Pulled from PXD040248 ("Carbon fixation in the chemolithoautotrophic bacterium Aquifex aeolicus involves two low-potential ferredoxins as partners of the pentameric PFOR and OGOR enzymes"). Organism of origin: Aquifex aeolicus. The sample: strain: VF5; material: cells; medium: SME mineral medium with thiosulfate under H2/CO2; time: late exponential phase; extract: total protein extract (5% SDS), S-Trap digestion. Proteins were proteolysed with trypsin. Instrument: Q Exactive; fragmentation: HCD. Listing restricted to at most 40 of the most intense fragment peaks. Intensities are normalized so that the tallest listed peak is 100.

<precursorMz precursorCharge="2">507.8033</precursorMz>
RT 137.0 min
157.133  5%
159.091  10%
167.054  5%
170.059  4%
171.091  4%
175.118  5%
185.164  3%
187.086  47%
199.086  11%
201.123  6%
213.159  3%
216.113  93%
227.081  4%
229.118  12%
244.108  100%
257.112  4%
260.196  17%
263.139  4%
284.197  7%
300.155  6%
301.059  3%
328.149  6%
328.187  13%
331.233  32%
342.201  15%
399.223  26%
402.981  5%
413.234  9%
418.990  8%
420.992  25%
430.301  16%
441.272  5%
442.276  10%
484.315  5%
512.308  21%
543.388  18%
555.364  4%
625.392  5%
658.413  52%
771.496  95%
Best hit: GWLDLVALK 0.99
Modifications: none; Chemical formula: C49H79N11O12; Error: +1.1 ppm; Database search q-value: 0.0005; Source protein: Adenylosuccinate synthetase (purA, O67321); Residues: 305-313; Protein's organism: Aquifex aeolicus; Neutral mass: 1013.592 Da
Fragment ions: b2 244.11; y7 771.50; a2 216.11; y6 658.41; y3 331.23; internal DLVA 399.22; y5 543.39; y2 260.20; y4 430.30; internal LDL 342.20; internal DLV 328.19; internal LD 229.12; W immonium 159.09; internal LVA 284.20; internal LD-CO 201.12; internal LDLV 441.27; internal LV-CO 185.16; internal LV 213.16